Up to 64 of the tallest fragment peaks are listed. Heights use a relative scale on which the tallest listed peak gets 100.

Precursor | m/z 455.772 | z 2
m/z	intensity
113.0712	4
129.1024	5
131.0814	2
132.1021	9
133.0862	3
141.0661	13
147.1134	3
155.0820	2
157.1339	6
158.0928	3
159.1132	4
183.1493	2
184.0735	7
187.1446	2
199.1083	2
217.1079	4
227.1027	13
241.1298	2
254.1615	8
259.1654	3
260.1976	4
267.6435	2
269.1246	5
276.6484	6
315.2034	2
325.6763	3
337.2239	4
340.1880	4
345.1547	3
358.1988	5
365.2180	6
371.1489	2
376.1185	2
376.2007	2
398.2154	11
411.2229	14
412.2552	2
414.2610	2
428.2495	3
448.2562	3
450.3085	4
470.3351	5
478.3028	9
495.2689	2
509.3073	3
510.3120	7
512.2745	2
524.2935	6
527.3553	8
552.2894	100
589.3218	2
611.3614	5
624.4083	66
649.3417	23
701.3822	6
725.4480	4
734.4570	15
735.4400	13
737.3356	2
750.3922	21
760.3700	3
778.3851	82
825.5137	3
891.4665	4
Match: GTQPGPLLK
Reliability: 0.99
Close rivals: none in contention
Modifications: none
Molecular formula: C41H71N11O12
Monoisotopic mass: 909.5284 Da
Matched intensity: 24%
Bond coverage: 5 of 8
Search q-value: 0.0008
Order taken from the database: G1-Q3, P6-L7
Ion assignments:
147.1134 y1
260.1976 y2
470.3351 y4
527.3553 y5
624.4083 y6
129.1024 y1-H2O
735.4400 y7-NH3
141.0661 b2-H2O
269.1246 b3-H2O
131.0814 a2
365.2180 PGPL internal
478.3028 PGPLL internal
Probably co-isolated: RPSGPGPEL [z=2] - y1 132.1021, b2 254.1615, y3 358.1988, b4 398.2154, b5 495.2689, y5 512.2745, b6 552.2894, b7 649.3417, b8 778.3851

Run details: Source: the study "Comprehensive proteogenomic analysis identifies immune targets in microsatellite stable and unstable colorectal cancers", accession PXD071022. The sample was taken from Homo sapiens. These are peptides measured without any protease digest. Data were collected on Orbitrap Ascend.